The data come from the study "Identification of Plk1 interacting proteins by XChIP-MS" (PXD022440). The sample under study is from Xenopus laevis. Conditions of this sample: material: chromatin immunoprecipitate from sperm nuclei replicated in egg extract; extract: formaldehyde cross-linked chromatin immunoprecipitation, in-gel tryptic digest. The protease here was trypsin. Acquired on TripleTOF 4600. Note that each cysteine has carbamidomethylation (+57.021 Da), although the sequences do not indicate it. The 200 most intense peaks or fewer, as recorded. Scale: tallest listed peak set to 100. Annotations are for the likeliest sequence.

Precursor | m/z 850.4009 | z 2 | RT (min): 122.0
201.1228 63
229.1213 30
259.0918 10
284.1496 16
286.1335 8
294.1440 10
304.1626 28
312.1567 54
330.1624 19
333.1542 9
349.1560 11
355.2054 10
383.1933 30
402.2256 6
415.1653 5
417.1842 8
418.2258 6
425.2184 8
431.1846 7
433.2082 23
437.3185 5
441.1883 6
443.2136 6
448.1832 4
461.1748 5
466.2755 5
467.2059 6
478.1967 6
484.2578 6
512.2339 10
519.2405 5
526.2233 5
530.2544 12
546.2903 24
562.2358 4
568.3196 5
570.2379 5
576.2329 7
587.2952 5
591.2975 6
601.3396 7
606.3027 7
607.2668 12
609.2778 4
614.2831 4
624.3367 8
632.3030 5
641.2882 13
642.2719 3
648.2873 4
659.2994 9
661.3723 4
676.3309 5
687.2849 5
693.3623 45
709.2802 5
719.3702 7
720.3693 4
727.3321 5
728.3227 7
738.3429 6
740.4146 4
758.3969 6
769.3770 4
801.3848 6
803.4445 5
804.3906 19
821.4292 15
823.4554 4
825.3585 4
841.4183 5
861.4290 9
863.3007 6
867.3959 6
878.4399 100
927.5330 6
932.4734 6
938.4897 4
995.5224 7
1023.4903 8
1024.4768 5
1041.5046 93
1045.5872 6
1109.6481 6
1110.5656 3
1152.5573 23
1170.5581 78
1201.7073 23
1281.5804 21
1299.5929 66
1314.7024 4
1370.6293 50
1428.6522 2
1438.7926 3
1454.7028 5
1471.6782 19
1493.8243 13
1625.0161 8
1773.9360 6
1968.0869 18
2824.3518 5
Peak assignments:
878.4399: y7
1041.5046: y8
1170.5581: y9
1299.5929: y10
201.1228: a2
312.1567: b3-H2O
1370.6293: y11
693.3623: y5
383.1933: b4-H2O
229.1213: b2
304.1626: y2
546.2903: y4
1152.5573: y9-H2O
433.2082: y3
1281.5804: y10-H2O
1471.6782: y12
804.3906: y6-NH3
330.1624: b3
821.4292: y6
641.2882: b6-H2O
530.2544: b5
259.0918: int EE
512.2339: b5-H2O
659.2994: b6
861.4290: y7-NH3
1023.4903: y8-H2O
478.1967: int EYGQ
676.3309: y5-NH3
1024.4768: y8-NH3
727.3321: y12-H2O++
Putative peptide: DLTAEEYGQFLEER
Confidence: 0.99
Modified residues: none
Molecular formula: C74H110N18O28
Calculated monoisotopic mass: 1698.7737 Da
Error: +8.0 ppm
Matched intensity: 66%
Measured neutral mass: 1698.787 Da